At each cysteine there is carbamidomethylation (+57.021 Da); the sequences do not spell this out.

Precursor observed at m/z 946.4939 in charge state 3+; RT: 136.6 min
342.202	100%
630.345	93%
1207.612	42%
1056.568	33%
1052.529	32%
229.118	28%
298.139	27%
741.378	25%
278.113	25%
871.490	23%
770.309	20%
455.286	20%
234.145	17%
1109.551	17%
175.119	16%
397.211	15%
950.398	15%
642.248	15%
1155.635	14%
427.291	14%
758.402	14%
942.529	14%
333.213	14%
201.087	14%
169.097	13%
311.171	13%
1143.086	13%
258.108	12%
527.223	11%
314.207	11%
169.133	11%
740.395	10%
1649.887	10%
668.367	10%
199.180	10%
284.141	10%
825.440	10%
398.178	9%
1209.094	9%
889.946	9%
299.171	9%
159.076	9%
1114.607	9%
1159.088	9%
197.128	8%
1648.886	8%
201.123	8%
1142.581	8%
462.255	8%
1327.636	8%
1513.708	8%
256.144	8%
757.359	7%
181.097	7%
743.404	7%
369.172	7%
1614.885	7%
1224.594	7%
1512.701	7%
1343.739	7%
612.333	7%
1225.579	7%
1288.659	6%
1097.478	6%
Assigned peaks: 234.15 is y2+, 333.21 is y3+, 462.26 is y4+, 630.35 is y6+, 758.40 is y7+, 871.49 is y8+, 942.53 is y9+, 1056.57 is y10+, 1155.64 is y11+, 229.12 is b2+, 342.20 is b3+, 455.29 is b4+, 1224.59 is b10+, 612.33 is y6-H2O+, 740.40 is y7-H2O+, 741.38 is y7-NH3+, 201.12 is a2+, 314.21 is a3+, 427.29 is a4+, 169.10 is internal-PA, 201.09 is internal-AE, 256.14 is internal-PW-CO, 284.14 is internal-PW, 298.14 is internal-PAE, 299.17 is internal-NAL, 397.21 is internal-PAEV, 527.22 is internal-PWNE, 642.25 is internal-PWNED, 770.31 is internal-PWNEDQ
Candidate peptides:
1) IDIIPWNEDQPTFLVNALQPAEVSK, near certain, 99%
Formula: C130H201N31O40; Explained intensity: 60%; Bonds covered: 13 of 24; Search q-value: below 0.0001; Organism: Ruegeria pomeroyi; Measured neutral mass: 2836.460 Da

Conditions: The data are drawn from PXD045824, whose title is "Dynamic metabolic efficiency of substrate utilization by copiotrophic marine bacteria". Organisms in this study: Alteromonas macleodii and Ruegeria pomeroyi DSS-3. The sample: strain: DSS-3; material: cells; medium: glucose + acetate. Enzyme used for proteolysis: trypsin. Measured on Orbitrap Fusion.